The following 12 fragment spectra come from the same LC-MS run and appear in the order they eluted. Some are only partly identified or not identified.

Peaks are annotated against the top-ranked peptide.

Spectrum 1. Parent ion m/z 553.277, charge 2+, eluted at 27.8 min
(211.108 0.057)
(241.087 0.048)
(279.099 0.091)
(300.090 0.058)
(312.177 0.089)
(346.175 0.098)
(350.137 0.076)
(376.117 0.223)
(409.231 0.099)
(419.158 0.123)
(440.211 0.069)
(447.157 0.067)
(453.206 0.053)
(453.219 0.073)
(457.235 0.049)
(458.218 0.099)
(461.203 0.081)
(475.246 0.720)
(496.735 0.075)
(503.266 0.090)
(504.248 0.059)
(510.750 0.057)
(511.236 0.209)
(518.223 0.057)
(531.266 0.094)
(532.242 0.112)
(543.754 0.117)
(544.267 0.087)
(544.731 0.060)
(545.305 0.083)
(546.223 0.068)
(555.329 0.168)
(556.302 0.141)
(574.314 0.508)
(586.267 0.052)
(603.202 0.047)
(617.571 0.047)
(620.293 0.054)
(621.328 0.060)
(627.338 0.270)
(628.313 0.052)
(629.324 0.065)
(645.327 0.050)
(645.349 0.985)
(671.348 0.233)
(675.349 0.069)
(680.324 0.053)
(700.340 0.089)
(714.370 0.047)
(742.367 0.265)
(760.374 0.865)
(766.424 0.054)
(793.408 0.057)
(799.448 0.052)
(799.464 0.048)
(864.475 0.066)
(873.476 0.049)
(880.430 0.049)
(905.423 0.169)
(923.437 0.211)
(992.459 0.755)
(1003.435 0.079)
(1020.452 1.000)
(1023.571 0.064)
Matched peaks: int(YD) at 279.099; y_2 at 312.177; b_3 at 346.175; int(YDA) at 350.137; int(S[Dehydrated]YDA) at 419.158; y_7-H2O++ at 453.219; y_3-NH3 at 458.218; b_4 at 461.203; y_3 at 475.246; y_8++ at 496.735; a_5 at 504.248; b_5 at 532.242; precursor-H2O++ at 544.267; y_4-H2O at 556.302; y_4 at 574.314; y_5-NH3 at 628.313; y_5 at 645.349; y_6-H2O at 742.367; y_6 at 760.374; y_7-H2O at 905.423; y_7 at 923.437; y_8 at 992.459
Proposed peptides: {"LS[Dehydrated]YDAVYHR": "about even, 55%", "LSYD[Dehydrated]AVYHR": "less likely, 30%", "something unlisted": "less likely, 15%"}
Localization is not certain.

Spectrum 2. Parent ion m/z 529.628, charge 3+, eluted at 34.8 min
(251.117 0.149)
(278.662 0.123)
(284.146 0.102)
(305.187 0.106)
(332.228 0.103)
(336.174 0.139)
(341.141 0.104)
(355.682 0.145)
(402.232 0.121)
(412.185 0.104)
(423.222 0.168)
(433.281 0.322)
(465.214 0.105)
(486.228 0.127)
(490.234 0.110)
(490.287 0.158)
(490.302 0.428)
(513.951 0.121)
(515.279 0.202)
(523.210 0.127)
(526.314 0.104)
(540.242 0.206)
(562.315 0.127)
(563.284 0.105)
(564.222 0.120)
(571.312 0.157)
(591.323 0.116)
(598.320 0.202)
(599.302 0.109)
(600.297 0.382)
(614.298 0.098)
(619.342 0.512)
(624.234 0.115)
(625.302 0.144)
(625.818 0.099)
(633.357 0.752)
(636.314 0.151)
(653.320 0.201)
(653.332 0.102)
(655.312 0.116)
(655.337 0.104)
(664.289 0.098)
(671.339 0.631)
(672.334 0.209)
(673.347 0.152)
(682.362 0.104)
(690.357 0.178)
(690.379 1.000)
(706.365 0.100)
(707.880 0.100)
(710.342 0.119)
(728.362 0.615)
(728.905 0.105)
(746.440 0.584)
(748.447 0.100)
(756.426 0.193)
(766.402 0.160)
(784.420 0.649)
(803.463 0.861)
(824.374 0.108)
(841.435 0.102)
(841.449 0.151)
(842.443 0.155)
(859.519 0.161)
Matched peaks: y_2 at 332.228; b_6++ at 336.174; y_7++ at 402.232; y_3 at 433.281; y_4 at 490.302; y_5 at 619.342; b_6-H2O at 653.320; b_6 at 671.339; y_6-NH3 at 673.347; y_6 at 690.379; y_13-H2O++ at 756.426; b_7-H2O at 766.402; b_7 at 784.420; y_7 at 803.463
Proposed peptides: {"GKDLEQIIAEGTK[Carbamidomethyl]K": "less likely, 35%", "GKDIEQIIAEGTK[Carbamidomethyl]K": "less likely, 35%", "GKDLEQIIAEGTKK[Carbamidomethyl]": "less likely, 5%", "something unlisted": "less likely, 25%"}

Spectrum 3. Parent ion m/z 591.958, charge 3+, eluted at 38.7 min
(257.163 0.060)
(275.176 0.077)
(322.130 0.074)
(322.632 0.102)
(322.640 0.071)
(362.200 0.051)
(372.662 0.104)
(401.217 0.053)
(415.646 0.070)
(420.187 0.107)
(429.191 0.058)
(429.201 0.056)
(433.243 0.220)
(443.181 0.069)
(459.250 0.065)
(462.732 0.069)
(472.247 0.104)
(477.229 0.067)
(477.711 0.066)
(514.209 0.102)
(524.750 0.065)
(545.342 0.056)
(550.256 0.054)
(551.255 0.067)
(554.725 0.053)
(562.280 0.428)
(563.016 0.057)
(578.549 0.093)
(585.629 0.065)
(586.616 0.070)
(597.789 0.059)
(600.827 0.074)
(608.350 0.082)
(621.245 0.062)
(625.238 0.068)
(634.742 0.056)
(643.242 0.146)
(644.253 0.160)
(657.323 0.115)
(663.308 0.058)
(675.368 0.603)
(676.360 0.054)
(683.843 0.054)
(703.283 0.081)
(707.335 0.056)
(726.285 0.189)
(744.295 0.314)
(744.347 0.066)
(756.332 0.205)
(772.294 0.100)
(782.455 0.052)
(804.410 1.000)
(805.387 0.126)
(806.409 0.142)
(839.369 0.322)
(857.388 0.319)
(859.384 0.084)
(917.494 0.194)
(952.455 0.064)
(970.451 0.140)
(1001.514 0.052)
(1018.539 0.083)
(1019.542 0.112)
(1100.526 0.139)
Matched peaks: b_2 at 257.163; y_2 at 275.176; b_5++ at 322.130; y_3 at 362.200; b_7-H2O++ at 420.187; b_7++ at 429.191; y_4 at 433.243; y_8++ at 459.250; b_8-NH3++ at 477.229; b_9++ at 550.256; y_5 at 562.280; b_10-H2O++ at 597.789; b_5-H2O at 625.238; b_5 at 643.242; y_6 at 675.368; b_6 at 756.332; y_7 at 804.410; b_14-H2O++ at 805.387; b_7-H2O at 839.369; b_7 at 857.388; y_8 at 917.494; b_8-H2O at 952.455; b_8 at 970.451; y_9-NH3 at 1001.514; y_9 at 1018.539
Proposed peptides: {"QKC[Carbamidomethyl]ED[Dehydrated]ITIELEASQK": "about even, 45%", "QKC[Carbamidomethyl]E[Dehydrated]DITIELEASQK": "about even, 40%"}
Localization is not certain.

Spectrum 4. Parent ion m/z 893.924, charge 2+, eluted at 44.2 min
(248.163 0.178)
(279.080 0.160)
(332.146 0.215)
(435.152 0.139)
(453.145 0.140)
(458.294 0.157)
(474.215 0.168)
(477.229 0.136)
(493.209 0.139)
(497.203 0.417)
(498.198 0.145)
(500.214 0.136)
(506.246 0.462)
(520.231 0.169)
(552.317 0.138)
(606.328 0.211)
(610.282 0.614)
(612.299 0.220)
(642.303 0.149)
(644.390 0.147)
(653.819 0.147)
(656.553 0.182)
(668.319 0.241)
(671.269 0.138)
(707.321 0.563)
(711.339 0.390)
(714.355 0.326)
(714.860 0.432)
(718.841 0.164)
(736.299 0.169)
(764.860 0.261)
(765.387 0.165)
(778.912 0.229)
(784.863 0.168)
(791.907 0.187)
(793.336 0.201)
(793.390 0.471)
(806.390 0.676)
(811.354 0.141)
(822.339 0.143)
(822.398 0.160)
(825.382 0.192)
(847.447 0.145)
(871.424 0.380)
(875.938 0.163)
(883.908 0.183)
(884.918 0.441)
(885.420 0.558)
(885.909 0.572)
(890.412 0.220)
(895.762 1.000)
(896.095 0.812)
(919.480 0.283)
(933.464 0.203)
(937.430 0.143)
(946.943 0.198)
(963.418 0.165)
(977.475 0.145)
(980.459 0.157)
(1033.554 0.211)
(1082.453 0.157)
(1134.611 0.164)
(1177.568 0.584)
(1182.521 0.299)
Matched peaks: y_5 at 477.229; b_4 at 493.209; y_7 at 707.321; y_8 at 806.390; precursor-NH3++ at 884.918; precursor-NH3++ isotope at 885.420; y_9 at 919.480; b_8-NH3 at 963.418; b_8 at 980.459
Proposed peptides: {"NSQYC[Carbamidomethyl]TLIVTEGDSAK selected as M+1": "more likely than not, 75%", "something unlisted": "less likely, 25%"}

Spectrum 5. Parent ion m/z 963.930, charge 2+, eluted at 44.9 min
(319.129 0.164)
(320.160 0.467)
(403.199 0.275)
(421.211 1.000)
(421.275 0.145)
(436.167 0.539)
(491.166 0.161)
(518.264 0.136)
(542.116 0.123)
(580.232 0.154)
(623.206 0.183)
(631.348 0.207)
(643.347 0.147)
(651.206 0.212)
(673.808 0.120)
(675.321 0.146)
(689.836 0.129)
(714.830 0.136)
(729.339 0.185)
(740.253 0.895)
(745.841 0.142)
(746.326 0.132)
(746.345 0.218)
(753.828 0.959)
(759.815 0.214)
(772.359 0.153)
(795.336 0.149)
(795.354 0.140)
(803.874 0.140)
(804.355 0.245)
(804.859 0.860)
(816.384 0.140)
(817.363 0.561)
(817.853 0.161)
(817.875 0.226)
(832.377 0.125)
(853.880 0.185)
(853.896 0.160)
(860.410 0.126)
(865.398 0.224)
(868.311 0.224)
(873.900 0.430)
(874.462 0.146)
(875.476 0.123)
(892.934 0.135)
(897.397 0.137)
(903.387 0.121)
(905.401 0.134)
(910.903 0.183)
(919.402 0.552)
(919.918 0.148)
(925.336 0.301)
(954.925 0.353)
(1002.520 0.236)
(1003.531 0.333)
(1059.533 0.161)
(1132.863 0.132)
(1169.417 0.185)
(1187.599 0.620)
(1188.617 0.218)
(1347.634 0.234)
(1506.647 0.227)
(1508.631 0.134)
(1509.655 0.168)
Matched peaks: b_3 at 320.160; b_4-H2O at 403.199; b_4 at 421.211; y_3 at 436.167; b_5 at 518.264; b_6 at 631.348; y_6 at 740.253; b_14++ at 746.345; y_13++ at 753.828; y_14-H2O++ at 795.336; y_14++ at 804.355; b_15-H2O++ at 817.363; b_15-NH3++ at 817.853; y_15++ at 853.880; y_7 at 868.311; b_8 at 874.462; b_16-NH3++ at 910.903; b_16++ at 919.402; y_8 at 925.336; precursor-H2O++ at 954.925; b_9 at 1002.520; b_10 at 1059.533; b_11 at 1187.599; b_12 at 1347.634; y_13 at 1506.647
Proposed peptides: {"GYVTPIKDQGQC[Carbamidomethyl]GSC[Carbamidomethyl]WA": "almost certain, 99%"}
Modified residues: carbamidomethylation on C12 and carbamidomethylation on C15 | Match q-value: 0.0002 | Order taken from the database: G1-Y2, K7-D8, G13-S14, C15-W16

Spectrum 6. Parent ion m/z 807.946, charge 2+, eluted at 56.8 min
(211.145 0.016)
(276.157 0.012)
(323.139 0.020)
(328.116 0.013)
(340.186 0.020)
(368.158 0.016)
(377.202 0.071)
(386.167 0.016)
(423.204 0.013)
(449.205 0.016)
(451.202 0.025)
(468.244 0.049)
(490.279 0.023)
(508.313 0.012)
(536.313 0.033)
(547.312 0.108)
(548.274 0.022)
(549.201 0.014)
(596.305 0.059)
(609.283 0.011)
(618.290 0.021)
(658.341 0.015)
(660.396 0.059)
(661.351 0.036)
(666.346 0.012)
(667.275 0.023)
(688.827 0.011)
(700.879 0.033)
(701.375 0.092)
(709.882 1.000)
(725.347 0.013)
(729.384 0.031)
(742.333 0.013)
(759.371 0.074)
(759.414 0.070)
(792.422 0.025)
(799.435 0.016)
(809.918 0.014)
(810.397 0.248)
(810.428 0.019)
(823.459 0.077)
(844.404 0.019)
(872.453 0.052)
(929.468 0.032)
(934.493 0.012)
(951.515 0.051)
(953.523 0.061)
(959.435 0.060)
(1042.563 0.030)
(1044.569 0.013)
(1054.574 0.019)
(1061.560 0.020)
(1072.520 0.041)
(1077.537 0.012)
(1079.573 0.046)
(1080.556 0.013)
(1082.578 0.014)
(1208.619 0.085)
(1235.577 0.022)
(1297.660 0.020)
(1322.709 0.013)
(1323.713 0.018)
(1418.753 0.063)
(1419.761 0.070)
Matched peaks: int(PL) at 211.145; y_2 at 276.157; int(PLE) at 340.186; int(EQQ-H2O) at 368.158; y_3 at 377.202; int(EQQ) at 386.167; int(PLEQ) at 468.244; y_4 at 490.279; a_5 at 508.313; b_5 at 536.313; y_5 at 547.312; y_10-NH3++ at 596.305; y_6 at 660.396; y_11++ at 661.351; y_12-H2O++ at 700.879; y_12-NH3++ at 701.375; y_12++ at 709.882; int(PLEQQY) at 759.371; y_13++ at 759.414; b_7 at 792.422; precursor-NH3++ at 799.435; y_7 at 823.459; y_8-NH3 at 934.493; y_8 at 951.515; y_9-H2O at 1061.560; y_9 at 1079.573; y_10 at 1208.619; b_12-NH3 at 1322.709; b_12-NH3 isotope at 1323.713; y_12 at 1418.753; y_12 isotope at 1419.761
Proposed peptides: {"PVPLEQQYIGITEK": "almost certain, 99%"}
Modified residues: none | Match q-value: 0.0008 | Order taken from the database: E13-K14

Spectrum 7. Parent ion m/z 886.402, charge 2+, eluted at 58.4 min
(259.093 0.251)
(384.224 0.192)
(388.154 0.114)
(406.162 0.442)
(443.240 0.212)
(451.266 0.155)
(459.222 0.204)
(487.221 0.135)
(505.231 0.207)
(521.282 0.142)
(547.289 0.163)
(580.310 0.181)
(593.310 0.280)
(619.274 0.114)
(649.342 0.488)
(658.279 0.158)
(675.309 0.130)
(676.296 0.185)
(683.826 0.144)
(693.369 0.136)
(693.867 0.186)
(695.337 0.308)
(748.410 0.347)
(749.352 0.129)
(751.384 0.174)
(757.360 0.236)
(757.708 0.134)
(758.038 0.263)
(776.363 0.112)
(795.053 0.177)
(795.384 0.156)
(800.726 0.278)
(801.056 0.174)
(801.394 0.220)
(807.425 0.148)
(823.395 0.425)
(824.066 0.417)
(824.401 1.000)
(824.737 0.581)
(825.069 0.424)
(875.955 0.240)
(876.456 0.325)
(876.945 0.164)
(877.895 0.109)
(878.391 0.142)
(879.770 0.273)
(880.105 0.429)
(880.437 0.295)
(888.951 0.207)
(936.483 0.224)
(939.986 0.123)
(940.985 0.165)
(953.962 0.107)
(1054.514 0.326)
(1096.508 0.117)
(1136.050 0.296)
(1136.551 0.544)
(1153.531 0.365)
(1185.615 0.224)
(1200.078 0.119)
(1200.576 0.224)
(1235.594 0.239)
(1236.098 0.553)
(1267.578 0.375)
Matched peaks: no ion series assigned
Proposed peptides: unassigned

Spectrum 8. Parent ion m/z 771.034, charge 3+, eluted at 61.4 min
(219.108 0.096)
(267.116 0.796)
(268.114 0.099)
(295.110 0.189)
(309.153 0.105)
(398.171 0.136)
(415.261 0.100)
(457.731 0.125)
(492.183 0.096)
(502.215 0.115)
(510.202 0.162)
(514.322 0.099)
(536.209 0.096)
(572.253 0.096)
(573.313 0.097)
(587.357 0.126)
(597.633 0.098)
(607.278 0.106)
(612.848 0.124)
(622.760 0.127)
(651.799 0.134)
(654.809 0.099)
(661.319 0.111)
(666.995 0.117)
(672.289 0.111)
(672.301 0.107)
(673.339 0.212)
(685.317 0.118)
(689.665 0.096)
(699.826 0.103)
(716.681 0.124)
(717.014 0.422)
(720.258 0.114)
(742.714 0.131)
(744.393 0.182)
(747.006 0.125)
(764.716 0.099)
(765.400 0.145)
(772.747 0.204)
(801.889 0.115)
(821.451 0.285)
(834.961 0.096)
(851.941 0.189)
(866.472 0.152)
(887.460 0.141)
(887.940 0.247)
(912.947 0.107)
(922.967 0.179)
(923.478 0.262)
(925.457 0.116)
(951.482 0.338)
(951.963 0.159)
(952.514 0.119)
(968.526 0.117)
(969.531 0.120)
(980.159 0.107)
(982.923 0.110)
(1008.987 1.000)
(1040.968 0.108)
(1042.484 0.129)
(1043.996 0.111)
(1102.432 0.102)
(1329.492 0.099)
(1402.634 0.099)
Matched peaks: a_2 at 267.116; b_2 at 295.110; int(NPDA) at 398.171; y_6 at 587.357; b_12++ at 622.760; b_13++ at 672.289; y_21+++ at 716.681; y_14++ at 744.393; y_8 at 821.451; y_16++ at 851.941; y_17++ at 887.460; y_18++ at 922.967; y_19++ at 951.482; y_9 at 968.526; y_9 isotope at 969.531; y_20++ at 1008.987
Proposed peptides: {"YMN[Deamidated]GAATNPDAHVFAYAAAQVK": "highly likely, 90%"}
Modified residues: deamidation on N3 | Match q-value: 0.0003 | Order taken from the database: T7-N8, P9-H12, A15-Y16, A17-K22

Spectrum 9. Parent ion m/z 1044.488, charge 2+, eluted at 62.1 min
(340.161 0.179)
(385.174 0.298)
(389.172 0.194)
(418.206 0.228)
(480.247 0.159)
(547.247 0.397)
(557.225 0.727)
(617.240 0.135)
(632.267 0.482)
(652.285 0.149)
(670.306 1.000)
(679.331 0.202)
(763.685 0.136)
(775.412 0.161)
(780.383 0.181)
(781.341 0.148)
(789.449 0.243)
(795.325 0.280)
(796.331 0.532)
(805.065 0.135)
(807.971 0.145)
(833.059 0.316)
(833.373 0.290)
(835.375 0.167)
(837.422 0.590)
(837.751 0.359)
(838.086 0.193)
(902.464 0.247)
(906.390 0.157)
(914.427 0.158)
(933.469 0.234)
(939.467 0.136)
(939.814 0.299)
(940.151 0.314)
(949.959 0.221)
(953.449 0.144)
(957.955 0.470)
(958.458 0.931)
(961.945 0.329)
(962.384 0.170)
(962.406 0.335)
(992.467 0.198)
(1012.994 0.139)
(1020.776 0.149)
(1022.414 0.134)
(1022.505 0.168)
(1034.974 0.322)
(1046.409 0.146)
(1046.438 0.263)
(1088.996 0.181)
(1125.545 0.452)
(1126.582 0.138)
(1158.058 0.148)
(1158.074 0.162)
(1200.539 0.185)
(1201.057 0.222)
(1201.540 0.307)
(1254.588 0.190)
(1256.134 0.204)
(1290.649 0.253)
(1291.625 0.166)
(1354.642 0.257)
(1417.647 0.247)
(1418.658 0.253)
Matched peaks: int(PTGE) at 385.174; b_6 at 557.225; b_7-H2O at 652.285; b_7 at 670.306; y_5 at 679.331; y_6 at 780.383; b_8 at 833.373; y_16++ at 957.955; y_16++ isotope at 958.458; b_9 at 962.406; precursor-H2O++ at 1034.974; y_9 at 1125.545; y_10 at 1254.588; y_11 at 1417.647; y_11 isotope at 1418.658
Proposed peptides: {"GDPTGEIYEPTFTYHGFR selected as M+1": "highly likely, 90%"}
Modified residues: none | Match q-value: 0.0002 | Order taken from the database: G1-D2, P3-E6, P10-F12, Y14-R18

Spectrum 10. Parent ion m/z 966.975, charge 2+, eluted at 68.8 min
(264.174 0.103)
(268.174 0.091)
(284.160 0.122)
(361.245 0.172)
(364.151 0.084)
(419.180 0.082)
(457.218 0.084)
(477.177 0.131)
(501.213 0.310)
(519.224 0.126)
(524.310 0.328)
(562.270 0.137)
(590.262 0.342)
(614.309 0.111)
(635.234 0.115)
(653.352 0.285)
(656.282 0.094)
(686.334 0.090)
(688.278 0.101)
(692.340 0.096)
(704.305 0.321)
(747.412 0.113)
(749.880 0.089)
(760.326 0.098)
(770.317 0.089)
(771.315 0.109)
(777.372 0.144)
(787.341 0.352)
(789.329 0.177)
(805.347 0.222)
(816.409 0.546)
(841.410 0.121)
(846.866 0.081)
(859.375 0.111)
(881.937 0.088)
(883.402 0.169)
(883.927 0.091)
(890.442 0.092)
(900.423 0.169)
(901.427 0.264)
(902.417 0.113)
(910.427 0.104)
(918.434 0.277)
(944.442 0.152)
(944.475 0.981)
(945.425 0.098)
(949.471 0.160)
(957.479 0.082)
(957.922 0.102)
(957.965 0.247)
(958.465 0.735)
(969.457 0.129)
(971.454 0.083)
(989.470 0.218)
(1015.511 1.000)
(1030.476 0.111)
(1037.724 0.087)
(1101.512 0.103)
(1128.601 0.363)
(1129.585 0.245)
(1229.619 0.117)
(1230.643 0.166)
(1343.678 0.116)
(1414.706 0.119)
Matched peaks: y_3 at 361.245; int(AYE) at 364.151; y_4 at 524.310; y_5 at 653.352; y_13-NH3++ at 692.340; b_8-H2O at 787.341; b_8 at 805.347; y_6 at 816.409; a_9 at 890.442; b_9-H2O at 900.423; y_17-H2O++ at 901.427; y_17++ at 910.427; b_9 at 918.434; y_8 at 944.475; precursor-H2O++ at 957.965; precursor-NH3++ at 958.465; b_10-H2O at 971.454; b_10 at 989.470; y_9 at 1015.511; y_10 at 1128.601
Proposed peptides: {"IGSC[Propionamide]TANSLAGAYEYLTK": "less likely, 35%", "something unlisted": "more likely than not, 65%"}

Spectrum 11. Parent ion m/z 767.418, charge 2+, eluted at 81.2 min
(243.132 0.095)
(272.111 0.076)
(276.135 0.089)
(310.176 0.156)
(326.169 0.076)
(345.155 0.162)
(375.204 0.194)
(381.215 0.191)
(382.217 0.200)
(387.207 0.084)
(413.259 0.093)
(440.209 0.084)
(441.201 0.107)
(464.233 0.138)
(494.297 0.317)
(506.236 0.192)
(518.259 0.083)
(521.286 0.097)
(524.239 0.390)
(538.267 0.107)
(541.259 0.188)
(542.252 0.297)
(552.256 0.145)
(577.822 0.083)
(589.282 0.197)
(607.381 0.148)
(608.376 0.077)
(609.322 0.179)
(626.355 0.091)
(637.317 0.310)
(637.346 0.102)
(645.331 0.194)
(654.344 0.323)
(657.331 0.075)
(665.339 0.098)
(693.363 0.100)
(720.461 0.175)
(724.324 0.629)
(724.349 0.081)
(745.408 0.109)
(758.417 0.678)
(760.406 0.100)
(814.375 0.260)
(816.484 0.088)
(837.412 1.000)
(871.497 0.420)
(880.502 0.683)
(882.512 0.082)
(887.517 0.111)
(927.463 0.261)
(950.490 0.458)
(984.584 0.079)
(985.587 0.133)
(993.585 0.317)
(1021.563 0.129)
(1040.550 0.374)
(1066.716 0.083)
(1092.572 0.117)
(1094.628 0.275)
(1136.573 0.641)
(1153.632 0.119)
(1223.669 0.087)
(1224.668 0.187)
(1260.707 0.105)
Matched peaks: int(LE) at 243.132; y_2 at 310.176; y_3 at 381.215; int(IC[Carbamidomethyl]L) at 387.207; b_4 at 440.209; y_4 at 494.297; b_5-NH3 at 524.239; b_5 at 541.259; y_5 at 607.381; a_6 at 626.355; b_6-NH3 at 637.317; b_6 at 654.344; y_6 at 720.461; precursor-H2O++ at 758.417; b_7 at 814.375; y_7 at 880.502; b_8 at 927.463; y_8 at 993.585; b_9 at 1040.550; y_9 at 1094.628; b_10 at 1153.632; y_10 at 1223.669; b_11 at 1224.668
Proposed peptides: {"QS[Dehydrated]LETIC[Carbamidomethyl]LLLAYK": "highly likely, 85%", "something unlisted": "less likely, 15%"}
Modified residues: dehydration on S2 and carbamidomethylation on C7 | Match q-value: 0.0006 | Order taken from the database: Q1-L3, Y12-K13

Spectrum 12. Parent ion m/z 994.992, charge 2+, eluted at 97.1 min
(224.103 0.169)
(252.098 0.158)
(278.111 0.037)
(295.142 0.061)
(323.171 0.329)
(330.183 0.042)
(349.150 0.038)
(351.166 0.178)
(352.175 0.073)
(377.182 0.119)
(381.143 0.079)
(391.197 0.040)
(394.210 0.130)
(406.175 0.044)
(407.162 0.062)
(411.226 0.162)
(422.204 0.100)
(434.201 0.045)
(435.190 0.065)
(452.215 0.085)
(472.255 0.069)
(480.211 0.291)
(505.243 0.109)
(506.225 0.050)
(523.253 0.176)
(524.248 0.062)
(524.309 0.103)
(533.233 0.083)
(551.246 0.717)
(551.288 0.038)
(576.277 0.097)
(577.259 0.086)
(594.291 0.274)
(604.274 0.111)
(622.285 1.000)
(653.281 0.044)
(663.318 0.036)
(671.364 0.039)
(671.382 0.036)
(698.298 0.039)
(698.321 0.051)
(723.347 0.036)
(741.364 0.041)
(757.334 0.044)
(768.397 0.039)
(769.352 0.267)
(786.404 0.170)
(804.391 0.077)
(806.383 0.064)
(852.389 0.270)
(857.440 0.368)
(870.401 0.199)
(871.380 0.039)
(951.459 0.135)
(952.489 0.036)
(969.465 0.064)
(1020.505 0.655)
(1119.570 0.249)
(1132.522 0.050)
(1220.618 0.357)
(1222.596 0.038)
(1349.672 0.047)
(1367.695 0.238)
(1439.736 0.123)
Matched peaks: a_3 at 224.103; b_3 at 252.098; a_4 at 323.171; b_4 at 351.166; int(AAFT) at 391.197; y_3 at 411.226; a_5 at 452.215; b_5 at 480.211; a_6 at 523.253; y_4 at 524.309; b_6-H2O at 533.233; b_6 at 551.246; y_9-H2O++ at 551.288; a_7 at 594.291; b_7-H2O at 604.274; b_7 at 622.285; y_5 at 671.382; y_6-H2O at 768.397; b_8 at 769.352; y_6 at 786.404; b_9-H2O at 852.389; y_7 at 857.440; b_9 at 870.401; b_10-H2O at 951.459; b_10 at 969.465; y_8 at 1020.505; y_9 at 1119.570; b_11 at 1132.522; y_10 at 1220.618; y_11-H2O at 1349.672; y_11 at 1367.695
Proposed peptides: {"N[Ammonia-loss]GPVEAAFTVYADFLTYK": "more likely than not, 70%", "something unlisted": "less likely, 30%"}

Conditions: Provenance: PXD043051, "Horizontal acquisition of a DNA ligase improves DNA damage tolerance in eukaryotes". Source species: Adineta vaga. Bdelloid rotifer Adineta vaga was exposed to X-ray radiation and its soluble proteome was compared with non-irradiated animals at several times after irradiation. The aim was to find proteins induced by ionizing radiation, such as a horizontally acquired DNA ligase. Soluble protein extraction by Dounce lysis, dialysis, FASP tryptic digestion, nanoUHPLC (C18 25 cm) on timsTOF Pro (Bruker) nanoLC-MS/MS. Recorded for this sample: material: whole animal soluble protein extract. Proteins were cut into peptides with trypsin. Run on timsTOF Pro.